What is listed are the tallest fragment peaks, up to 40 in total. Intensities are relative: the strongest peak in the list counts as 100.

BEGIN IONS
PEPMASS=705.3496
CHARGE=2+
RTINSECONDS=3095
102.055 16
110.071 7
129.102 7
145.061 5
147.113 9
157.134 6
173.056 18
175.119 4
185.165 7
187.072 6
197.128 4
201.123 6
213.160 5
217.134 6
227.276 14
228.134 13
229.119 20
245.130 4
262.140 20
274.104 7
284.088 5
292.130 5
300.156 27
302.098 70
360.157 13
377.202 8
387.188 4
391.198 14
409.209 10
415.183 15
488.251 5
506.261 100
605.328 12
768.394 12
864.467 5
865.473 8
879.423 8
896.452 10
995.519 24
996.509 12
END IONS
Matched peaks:
| m/z | ion |
|---|---|
| 147.113 | y1 +K |
| 262.140 | y2 +D |
| 409.209 | y3 +F |
| 506.261 | y4 +P |
| 605.328 | y5 +V |
| 768.394 | y6 +Y |
| 896.452 | y7 +Q |
| 995.519 | y8 +V |
| 173.056 | b2 +DG |
| 302.098 | b3 +E |
| 415.183 | b4 +I |
| 129.102 | y1-H2O |
| 391.198 | y3-H2O |
| 488.251 | y4-H2O |
| 879.423 | y7-NH3 |
| 284.088 | b3-H2O |
| 145.061 | a2 |
| 274.104 | a3 |
| 387.188 | a4 |
| 185.165 | int(IV-CO) |
| 187.072 | int(GE) |
| 197.128 | int(VP) |
| 213.160 | int(IV) |
| 217.134 | int(PF-CO) |
| 228.134 | int(VQ) |
| 245.130 | int(PF) |
| 292.130 | int(QY) |
| 300.156 | int(GEI) |
| 360.157 | int(PFD) |
| 102.055 | imm. E |
Suggested sequence: DGEIVQYVPFDK
Estimated probability: 99%
Monoisotopic mass: 1408.6874 Da | Mass error: -2.0 ppm | Matched intensity: 84% | Order taken from the database: D1-G2

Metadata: The protein sample was treated with trypsin for digestion. Dissociation method: HCD.